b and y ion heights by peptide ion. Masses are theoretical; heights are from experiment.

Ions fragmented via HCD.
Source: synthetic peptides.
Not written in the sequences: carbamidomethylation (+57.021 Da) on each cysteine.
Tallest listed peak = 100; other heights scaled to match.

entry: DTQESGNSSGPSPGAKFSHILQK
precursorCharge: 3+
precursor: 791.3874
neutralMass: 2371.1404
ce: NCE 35
m/z	int	ion
147.113	100.0	y1
217.082	59.8	b2
275.171	47.6	y2
345.140	34.2	b3
388.255	75.6	y3
474.183	19.5	b4
613.356	95.1	y11²⁺
638.398	13.4	y5
705.399	23.2	y13²⁺
733.909	34.2	y14²⁺
777.425	46.3	y15²⁺
820.941	39.0	y16²⁺
872.499	37.8	y7
906.474	37.8	y18²⁺
949.990	53.7	y19²⁺
1225.705	48.8	y11

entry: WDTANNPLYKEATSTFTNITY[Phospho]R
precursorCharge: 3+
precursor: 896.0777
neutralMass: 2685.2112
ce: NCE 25
m/z	int	ion
175.119	6.0	y1
302.114	22.0	b2
403.161	8.0	b3
418.149	8.0	y2
497.723	10.0	y7²⁺
519.196	45.0	y3
591.763	6.0	y9²⁺
632.280	27.0	y4
642.287	11.0	y10²⁺
666.815	10.0	b11²⁺
702.284	18.0	b6
746.323	55.0	y5
752.857	16.0	b13²⁺
796.373	9.0	b14²⁺
806.374	21.0	y13²⁺
846.897	17.0	b15²⁺
847.371	100.0	y6
887.906	24.0	y14²⁺
912.421	16.0	b8
920.431	12.0	b16²⁺
970.955	9.0	b17²⁺
992.974	50.0	y16²⁺
994.439	72.0	y7
1027.976	11.0	b18²⁺
1049.996	17.0	y17²⁺
1075.484	15.0	b9
1084.518	8.0	b19²⁺
1095.487	29.0	y8
1107.017	17.0	y18²⁺
1142.536	15.0	y19²⁺
1182.519	34.0	y9
1193.060	37.0	y20²⁺
1250.573	14.0	y21²⁺
1283.567	21.0	y10

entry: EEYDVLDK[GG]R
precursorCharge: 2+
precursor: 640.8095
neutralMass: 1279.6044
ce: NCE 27
m/z	int	ion
175.119	6.0	y1
259.092	33.0	b2
372.722	3.0	y5²⁺
417.257	43.0	y2
422.156	3.0	b3
430.235	2.0	y6²⁺
511.767	20.0	y7²⁺
532.284	48.0	y3
537.183	10.0	b4
576.288	2.0	y8²⁺
636.251	7.0	b5
645.368	100.0	y4
744.436	40.0	y5
749.335	2.0	b6
859.463	52.0	y6
864.362	2.0	b7
1022.527	47.0	y7
1151.569	1.0	y8